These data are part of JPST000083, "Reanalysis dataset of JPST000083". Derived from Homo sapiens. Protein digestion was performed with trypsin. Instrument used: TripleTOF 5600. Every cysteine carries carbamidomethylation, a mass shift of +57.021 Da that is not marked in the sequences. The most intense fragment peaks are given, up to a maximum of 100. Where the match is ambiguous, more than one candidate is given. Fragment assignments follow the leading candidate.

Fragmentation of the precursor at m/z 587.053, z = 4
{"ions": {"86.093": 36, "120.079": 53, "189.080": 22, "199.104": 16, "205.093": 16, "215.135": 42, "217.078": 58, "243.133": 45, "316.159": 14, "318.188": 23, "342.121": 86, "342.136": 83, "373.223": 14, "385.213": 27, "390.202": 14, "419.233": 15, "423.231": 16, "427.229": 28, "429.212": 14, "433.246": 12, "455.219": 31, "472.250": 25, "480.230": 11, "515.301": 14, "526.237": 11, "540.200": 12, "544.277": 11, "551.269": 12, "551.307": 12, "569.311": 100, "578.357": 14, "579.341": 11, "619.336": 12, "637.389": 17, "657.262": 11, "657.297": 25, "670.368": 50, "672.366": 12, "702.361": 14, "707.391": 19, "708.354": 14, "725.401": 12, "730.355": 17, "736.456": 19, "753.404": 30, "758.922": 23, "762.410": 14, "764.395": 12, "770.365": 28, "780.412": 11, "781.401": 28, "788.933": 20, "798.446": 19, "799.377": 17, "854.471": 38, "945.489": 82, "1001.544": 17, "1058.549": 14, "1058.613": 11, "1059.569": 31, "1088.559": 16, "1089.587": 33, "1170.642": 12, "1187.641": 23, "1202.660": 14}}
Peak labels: imm L/I at 86.09, imm F at 120.08, b2 at 217.08, y3 at 385.21, internal-FIE at 390.20, y4-NH3 at 455.22, y4 at 472.25, y5 at 569.31, b6 at 657.26, b7 at 770.37, y7-H2O at 780.41, y8 at 945.49, y9 at 1058.55
Proposed sequence: SEVPEDLAGFIELFQTPSHTK, 90%
Modified residues: none | Chemical formula: C106H161N25O35 | Calculated monoisotopic mass: 2344.1587 Da | Intensity explained: 30% | Bond coverage: 8 of 20 | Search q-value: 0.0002 | Organism: Homo sapiens | Residues whose order the peaks leave open: S1-E2, V3-D6, A8-E12, F14-T16, H19-K21